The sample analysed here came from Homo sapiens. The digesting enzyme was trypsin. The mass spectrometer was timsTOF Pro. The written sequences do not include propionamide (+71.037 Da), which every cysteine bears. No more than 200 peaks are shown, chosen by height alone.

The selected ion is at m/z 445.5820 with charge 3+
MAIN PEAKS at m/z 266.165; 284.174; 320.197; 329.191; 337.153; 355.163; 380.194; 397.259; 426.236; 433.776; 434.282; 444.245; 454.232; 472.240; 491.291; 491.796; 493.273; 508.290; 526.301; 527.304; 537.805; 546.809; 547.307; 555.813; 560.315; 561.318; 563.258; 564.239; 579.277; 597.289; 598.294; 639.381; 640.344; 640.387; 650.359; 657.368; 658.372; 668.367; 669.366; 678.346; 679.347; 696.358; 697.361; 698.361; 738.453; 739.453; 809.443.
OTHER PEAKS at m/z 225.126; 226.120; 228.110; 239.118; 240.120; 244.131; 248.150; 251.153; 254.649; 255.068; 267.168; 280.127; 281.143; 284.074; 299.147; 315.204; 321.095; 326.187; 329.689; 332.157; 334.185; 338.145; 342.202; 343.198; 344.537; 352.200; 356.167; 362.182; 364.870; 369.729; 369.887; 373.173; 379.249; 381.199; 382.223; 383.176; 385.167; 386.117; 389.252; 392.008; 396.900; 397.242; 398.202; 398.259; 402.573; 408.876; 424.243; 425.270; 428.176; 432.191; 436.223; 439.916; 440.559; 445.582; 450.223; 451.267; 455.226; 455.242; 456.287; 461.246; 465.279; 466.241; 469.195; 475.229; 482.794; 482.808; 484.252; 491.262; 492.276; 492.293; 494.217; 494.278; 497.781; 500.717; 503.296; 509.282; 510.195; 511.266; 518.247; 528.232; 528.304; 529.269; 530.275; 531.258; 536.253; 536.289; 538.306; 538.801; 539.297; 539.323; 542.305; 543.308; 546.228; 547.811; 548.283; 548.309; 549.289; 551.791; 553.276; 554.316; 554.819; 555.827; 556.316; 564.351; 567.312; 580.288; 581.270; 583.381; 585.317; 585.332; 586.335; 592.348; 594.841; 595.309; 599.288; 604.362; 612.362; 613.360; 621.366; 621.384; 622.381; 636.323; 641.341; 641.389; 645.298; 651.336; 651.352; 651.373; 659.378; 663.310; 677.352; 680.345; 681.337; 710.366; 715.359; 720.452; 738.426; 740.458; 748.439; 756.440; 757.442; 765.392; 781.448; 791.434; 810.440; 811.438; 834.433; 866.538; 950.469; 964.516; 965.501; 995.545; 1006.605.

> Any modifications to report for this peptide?
Modified: yes (cyclisation to pyroglutamate on the N-terminus).

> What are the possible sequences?
[Glu->pyro-Glu]-ELEDKVIELHK
Reliability: fairly confident, 90%

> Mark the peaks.
526.30 is y4 | 696.36 is b6 | 639.38 is y5 | 508.29 is y4-H2O | 640.39 is y5 M+1 | 738.45 is y6 | 546.81 is y9-H2O²⁺ | 697.36 is b6 M+1 | 527.30 is y4 M+1 | 597.29 is b5 | 397.26 is y3 | 739.45 is y6 M+1 | 547.31 is y9-H2O²⁺ M+1 | 555.81 is y9²⁺ | 678.35 is b6-H2O | 380.19 is internal-ELH | 284.17 is y2 | 668.37 is a6 | 266.17 is y2-H2O | 809.44 is b7 | 491.29 is y8²⁺ | 579.28 is b5-H2O | 491.80 is y8²⁺ M+1 | 355.16 is internal-EDK-H2O | 320.20 is y5²⁺ | 472.24 is internal-EDKV | 598.29 is b5 M+1 | 698.36 is b6 M+2 | 669.37 is a6 M+1 | 433.78 is y7²⁺ | 810.44 is b7 M+1 | 641.39 is y5 M+2 | 373.17 is internal-EDK | 362.18 is internal-ELH-H2O | 244.13 is internal-DK | 425.27 is y7-NH3²⁺ | 556.32 is y9²⁺ M+1 | 528.30 is y4 M+2 | 342.20 is internal-VIE | 379.25 is y3-H2O | 547.81 is y9-H2O²⁺ M+2 | 343.20 is internal-DKV | 369.73 is y6²⁺ | 781.45 is a7 | 381.20 is internal-ELH M+1 | 356.17 is internal-EDK-H2O M+1 | 251.15 is internal-LH | 469.20 is b4 | 740.46 is y6 M+2 | 225.13 is b2 | 612.36 is y10²⁺ | 445.58 is p³⁺ | 548.31 is y9-H2O²⁺ M+3 | 811.44 is b7 M+2 | 456.29 is internal-DKVI | 791.43 is b7-H2O | 267.17 is y2-H2O M+1 | 398.26 is y3 M+1 | 299.15 is b5²⁺ | 492.29 is y8²⁺ M+2 | 254.65 is y4-H2O²⁺

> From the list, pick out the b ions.
b2, b4, b5, b6 and b7.

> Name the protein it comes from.
Band 4.1-like protein 3 (EPB41L3, Q9Y2J2), residues 262 to 272.

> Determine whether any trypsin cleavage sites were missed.
The sequence shows 1: after K5.

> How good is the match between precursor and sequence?
The deviation from the calculated m/z of 445.5820 is 0.0 ppm.